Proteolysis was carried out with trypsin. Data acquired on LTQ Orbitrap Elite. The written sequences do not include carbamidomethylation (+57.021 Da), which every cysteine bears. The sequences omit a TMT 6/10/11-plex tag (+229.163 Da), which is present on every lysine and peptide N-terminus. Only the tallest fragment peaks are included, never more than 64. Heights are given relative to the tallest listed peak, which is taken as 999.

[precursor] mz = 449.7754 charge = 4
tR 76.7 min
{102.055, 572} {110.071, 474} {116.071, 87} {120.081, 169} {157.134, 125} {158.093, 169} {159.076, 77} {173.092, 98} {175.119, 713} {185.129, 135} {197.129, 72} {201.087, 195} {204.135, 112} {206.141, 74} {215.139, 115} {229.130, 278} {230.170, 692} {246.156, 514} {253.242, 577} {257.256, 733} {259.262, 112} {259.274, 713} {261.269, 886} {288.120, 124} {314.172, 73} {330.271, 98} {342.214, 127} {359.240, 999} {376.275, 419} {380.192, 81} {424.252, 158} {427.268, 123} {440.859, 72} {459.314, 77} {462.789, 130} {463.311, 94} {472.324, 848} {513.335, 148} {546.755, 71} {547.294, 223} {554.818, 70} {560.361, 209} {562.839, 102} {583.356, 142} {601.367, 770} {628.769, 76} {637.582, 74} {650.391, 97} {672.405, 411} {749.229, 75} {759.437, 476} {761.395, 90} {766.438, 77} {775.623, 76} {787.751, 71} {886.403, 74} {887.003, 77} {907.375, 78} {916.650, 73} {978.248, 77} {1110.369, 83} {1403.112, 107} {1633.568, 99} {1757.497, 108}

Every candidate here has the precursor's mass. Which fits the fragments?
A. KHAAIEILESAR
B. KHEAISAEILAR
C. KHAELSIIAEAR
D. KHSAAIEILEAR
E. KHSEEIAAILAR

It is B, KHEAISAEILAR. Looking at matched b and y ions, we get 2 for A, 10 for B, 6 for C, 3 for D and 4 for E.

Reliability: 98%
Fragment ions: 102.055 Imm-E, 110.071 Imm-H, 157.134 internal-AI-CO, 158.093 y1-NH3, 159.076 internal-SA, 173.092 internal-EA-CO, 175.119 y1, 185.129 internal-AI, 201.087 internal-EA, 229.130 y2-NH3, 230.170 whole tag, 246.156 y2, 288.120 internal-SAE, 314.172 internal-EAI, 342.214 y3-NH3, 359.240 y3, 427.268 b3^2, 462.789 b4^2, 472.324 y4, 562.839 b6^2, 583.356 y5-H2O, 601.367 y5, 672.405 y6, 759.437 y7